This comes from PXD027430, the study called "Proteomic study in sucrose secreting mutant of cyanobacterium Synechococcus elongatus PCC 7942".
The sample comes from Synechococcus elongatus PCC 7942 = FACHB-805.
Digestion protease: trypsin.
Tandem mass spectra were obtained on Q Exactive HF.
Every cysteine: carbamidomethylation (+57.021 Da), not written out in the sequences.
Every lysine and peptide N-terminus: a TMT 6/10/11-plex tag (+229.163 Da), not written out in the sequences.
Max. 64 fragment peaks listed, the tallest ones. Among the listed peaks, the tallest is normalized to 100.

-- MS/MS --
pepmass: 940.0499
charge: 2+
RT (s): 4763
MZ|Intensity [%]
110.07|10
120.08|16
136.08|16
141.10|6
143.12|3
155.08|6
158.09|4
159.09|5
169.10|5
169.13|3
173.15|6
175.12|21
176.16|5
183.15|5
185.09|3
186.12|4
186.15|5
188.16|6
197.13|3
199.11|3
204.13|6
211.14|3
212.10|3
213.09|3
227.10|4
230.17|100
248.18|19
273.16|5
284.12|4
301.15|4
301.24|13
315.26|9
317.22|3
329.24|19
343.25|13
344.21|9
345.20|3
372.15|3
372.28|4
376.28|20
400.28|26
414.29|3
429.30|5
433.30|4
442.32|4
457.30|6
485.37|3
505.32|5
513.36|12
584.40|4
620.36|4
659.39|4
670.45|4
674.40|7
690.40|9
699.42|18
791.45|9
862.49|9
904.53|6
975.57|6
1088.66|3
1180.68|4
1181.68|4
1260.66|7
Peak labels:
- 136.08: immonium Y
- 230.17: cleaved tag
- 301.24: a1
- 329.24: b1
- 372.28: a2
- 376.28: y1
- 400.28: b2
- 485.37: a3
- 505.32: y2
- 513.36: b3
- 584.40: b4
- 690.40: y4
- 699.42: b5
- 791.45: y5
- 862.49: b6
- 904.53: y6
- 975.57: b7
- 1088.66: b8
- 1180.68: y8
- 1181.68: y8 iso1
Hits:
- VAIADYLLTGQEK - firm
PTMs: only the fixed ones
Calculated mass: 1878.0868 Da
Precursor mass error: -0.8 ppm
Matched intensity: 53%
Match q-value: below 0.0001
Measured neutral mass: 1878.085 Da